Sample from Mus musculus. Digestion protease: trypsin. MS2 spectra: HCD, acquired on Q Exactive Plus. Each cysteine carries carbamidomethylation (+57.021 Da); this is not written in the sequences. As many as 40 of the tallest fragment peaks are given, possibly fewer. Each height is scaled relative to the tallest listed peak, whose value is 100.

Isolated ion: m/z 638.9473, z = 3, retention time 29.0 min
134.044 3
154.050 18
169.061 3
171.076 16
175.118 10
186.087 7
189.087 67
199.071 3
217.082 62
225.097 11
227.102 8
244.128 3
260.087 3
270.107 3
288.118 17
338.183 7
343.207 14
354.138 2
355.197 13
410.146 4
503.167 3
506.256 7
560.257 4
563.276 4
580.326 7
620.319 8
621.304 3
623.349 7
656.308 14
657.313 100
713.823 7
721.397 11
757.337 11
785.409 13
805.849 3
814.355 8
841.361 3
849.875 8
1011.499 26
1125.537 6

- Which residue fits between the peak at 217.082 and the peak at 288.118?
  The gap amounts to 71.036; the matching residue is alanine (A) at residue mass 71.037.

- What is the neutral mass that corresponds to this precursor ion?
  Taking the proton mass 1.00728 off the m/z and then multiplying by 3 gives 1913.820 Da.

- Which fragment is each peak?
  175.118 [y1+ +R] | 343.207 [y3+ +PA] | 560.257 [y5+ +GC] | 657.313 [y6+ +P] | 785.409 [y7+ +K] | 1011.499 [y9+ +PE] | 506.256 [y9++] | 1125.537 [y10+ +N] | 563.276 [y10++] | 656.308 [y12++ +GE] | 713.823 [y13++ +N[Deamidated]] | 757.337 [y14++ +S] | 814.355 [y15++ +N] | 849.875 [y16++ +A] | 217.082 [b2+ +SE] | 288.118 [b3+ +A] | 805.849 [y15-NH3++] | 841.361 [y16-NH3++] | 199.071 [b2-H2O+] | 270.107 [b3-H2O+] | 189.087 [a2+] | 186.087 [internal-AN] | 227.102 [internal-PE] | 260.087 [internal-SN[Deamidated]G] | 355.197 [internal-PEK]

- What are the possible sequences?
  SEANSN[Deamidated]GENPEKPGCPAR
Confidence: 99%

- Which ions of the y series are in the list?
  y1, y3, y5, y6, y7, y9, y10, y12, y13, y14, y15 and y16.

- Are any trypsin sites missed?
  Zero.

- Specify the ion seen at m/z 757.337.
  What appears at m/z 757.337 is y14++, namely the last 14 residues (SNGENPEKPGCPAR), charge 2+.